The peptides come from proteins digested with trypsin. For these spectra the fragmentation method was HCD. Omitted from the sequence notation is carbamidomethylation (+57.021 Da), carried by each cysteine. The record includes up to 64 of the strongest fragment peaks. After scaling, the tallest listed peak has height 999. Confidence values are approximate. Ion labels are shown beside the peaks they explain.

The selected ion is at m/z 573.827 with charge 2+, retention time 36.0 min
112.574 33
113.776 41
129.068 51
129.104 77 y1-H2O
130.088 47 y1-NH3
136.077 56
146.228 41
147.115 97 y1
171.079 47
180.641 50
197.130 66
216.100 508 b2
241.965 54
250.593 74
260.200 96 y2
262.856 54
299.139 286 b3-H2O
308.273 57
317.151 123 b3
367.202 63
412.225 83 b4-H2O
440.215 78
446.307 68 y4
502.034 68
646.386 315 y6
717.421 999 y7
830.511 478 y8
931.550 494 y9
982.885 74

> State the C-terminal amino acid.
Lysine (K)

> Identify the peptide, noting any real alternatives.
#1 TNTLAAQ[+0.9840]SVIK (0.99)

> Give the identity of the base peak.
Ion y7 is the peak at m/z 717.421: the last 7 residues (AAQSVIK), charge 1+.